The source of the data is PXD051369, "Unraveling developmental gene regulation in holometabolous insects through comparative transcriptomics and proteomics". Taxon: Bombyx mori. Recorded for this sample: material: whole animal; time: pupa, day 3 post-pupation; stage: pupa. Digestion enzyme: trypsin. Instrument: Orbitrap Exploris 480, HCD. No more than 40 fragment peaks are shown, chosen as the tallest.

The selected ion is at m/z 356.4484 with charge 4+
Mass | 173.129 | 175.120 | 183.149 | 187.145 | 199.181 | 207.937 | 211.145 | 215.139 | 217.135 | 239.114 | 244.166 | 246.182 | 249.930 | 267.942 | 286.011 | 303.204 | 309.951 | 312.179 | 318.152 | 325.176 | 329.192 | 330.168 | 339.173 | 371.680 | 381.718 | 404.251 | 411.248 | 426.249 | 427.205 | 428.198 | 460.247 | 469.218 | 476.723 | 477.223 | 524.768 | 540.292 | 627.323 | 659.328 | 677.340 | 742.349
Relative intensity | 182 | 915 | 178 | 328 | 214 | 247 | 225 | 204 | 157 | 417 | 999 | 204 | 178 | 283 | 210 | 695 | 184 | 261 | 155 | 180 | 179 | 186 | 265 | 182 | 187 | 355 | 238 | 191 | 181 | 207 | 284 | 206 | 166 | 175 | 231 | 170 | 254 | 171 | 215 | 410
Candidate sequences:
#1 ITHTHSLQTTGVK: 90%
Theoretical neutral mass: 1421.7627 Da
Matched intensity: 26%
Backbone bonds with an ion: 5 of 12
Residues the ladder does not order: I1-T2, H3-S6, L7-T9, V12-K13
Identified fragments:
y(2) 246.182
y(3) 303.204
y(4) 404.251
b(2) 215.139
b(6) 677.340
b(6)²⁺ 339.173
b(6)-H2O 659.328
b(6)-H2O²⁺ 330.168
a(2) 187.145
int(THTH) 477.223